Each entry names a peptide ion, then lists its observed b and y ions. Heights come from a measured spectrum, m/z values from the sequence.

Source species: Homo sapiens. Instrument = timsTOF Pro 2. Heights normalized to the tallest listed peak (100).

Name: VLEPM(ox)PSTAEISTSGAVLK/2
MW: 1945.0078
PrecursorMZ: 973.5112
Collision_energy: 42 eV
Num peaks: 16
342.202 32 b3
359.265 96 y3
430.302 48 y4
574.356 57 y6
586.291 49 b5
762.436 75 y8
871.423 29 b8
875.520 100 y9
942.460 35 b9
1004.562 69 y10
1075.599 66 y11
1176.647 34 y12
1184.587 31 b11
1360.732 16 y14
1507.767 75 y15
1604.820 49 y16

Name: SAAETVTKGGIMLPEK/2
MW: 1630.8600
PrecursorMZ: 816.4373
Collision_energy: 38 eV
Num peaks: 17
359.156 45 b4
373.208 100 y3
460.204 32 b5
559.272 7 b6
660.320 24 b7
787.438 36 y7
788.415 39 b8
844.460 26 y8
845.436 35 b9
902.458 35 b10
972.555 34 y9
1015.542 30 b11
1073.602 21 y10
1146.582 7 b12
1172.671 7 y11
1259.666 39 b13
1273.718 22 y12

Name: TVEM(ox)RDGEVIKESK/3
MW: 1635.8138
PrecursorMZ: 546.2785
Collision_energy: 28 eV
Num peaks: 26
234.145 8 y2
330.166 14 b3
363.187 14 y3
416.742 11 y7^2
445.253 12 y8^2
467.700 9 b8^2
491.282 12 y4
517.235 13 b9^2
580.817 8 y10^2
604.366 18 y5
633.302 3 b5
637.824 10 b11^2
654.335 12 y11^2
702.345 18 b12^2
703.435 16 y6
718.856 100 y12^2
745.861 9 b13^2
748.329 8 b6
768.390 28 y13^2
805.351 8 b7
832.477 4 y7
889.499 7 y8
934.393 12 b8
1004.526 10 y9
1033.462 17 b9
1146.546 8 b10

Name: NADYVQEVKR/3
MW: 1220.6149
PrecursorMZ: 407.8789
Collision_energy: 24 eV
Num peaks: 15
201.645 22 y3^2
303.214 38 y2
330.195 35 y5^2
379.730 26 y6^2
402.282 13 y3
461.261 29 y7^2
518.775 26 y8^2
524.259 20 b9^2
531.325 74 y4
554.293 42 y9^2
563.246 13 b5
659.383 100 y5
758.452 52 y6
921.515 12 y7
1036.542 3 y8

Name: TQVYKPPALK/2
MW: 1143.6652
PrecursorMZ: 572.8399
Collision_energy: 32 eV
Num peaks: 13
230.114 79 b2
260.197 35 y2
329.182 94 b3
331.234 51 y3
492.245 34 b4
525.340 100 y5
653.434 36 y6
717.393 35 b6
816.498 100 y7
885.483 39 b8
915.566 60 y8
998.567 29 b9
1043.625 16 y9

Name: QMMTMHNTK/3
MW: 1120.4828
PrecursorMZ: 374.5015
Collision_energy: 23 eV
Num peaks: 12
248.160 93 y2
260.106 67 b2
315.655 93 y5^2
362.203 100 y3
366.179 75 y6^2
391.147 42 b3
431.699 45 y7^2
492.194 69 b4
499.262 70 y4
630.303 66 y5
731.350 71 y6
862.391 49 y7

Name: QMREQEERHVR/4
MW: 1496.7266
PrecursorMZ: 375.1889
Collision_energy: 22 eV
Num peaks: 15
274.187 29 y2
284.177 27 y4^2
337.158 22 b5^2
348.699 18 y5^2
411.246 11 y3
413.220 100 y6^2
466.201 26 b7^2
477.249 14 y7^2
541.771 18 y8^2
545.250 24 b4
662.315 15 b10^2
696.390 15 y5
802.351 12 b6
825.433 2 y6
931.394 12 b7

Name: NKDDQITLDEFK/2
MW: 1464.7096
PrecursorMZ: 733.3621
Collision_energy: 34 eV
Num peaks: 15
294.181 59 y2
423.224 75 y3
473.199 57 b4
538.251 32 y4
601.258 30 b5
651.335 51 y5
714.342 26 b6
752.383 100 y6
815.389 36 b7
865.467 80 y7
993.525 56 y8
1043.500 54 b9
1108.552 80 y9
1172.543 14 b10
1223.579 54 y10